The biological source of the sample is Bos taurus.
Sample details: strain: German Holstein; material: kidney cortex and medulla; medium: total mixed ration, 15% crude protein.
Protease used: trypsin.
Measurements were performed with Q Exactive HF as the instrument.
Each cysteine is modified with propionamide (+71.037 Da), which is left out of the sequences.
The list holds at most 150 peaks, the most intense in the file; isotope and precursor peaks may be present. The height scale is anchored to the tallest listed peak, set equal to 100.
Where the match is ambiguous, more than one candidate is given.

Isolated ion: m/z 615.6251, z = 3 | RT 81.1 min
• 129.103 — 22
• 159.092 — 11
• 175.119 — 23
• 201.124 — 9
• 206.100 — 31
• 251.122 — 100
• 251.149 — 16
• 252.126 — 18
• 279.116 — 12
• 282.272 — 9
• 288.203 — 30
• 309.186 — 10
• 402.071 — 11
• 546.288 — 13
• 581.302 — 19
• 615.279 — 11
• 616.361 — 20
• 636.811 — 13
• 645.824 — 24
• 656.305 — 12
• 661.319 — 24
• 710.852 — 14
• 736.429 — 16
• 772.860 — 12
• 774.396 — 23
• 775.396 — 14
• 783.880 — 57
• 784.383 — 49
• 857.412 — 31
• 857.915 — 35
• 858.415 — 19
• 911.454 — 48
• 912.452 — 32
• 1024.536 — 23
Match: MFFEEHLHLDEEIR
Assignment confidence: high, 99%
PTMs: none; Error: -1.5 ppm; Share of listed intensity explained: 77%; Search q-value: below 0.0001; Source protein: Acireductone dioxygenase (ADI1, Q3ZBL1); Protein's organism: Bos taurus; Precursor neutral mass: 1843.853 Da; Stretches of unproven order: F3-E4
Marked peaks:
175.119 → y1
251.122 → a2
251.149 → int(HL)
252.126 → a2 M+1
279.116 → b2
288.203 → y2
546.288 → y4
581.302 → y9^2+
636.811 → y10-H2O^2+
645.824 → y10^2+
661.319 → y5
774.396 → y6
775.396 → y6 M+1
783.880 → y12^2+
784.383 → y12^2+ M+1
857.412 → y13^2+
857.915 → y13^2+ M+1
858.415 → y13^2+ M+2
911.454 → y7
912.452 → y7 M+1
1024.536 → y8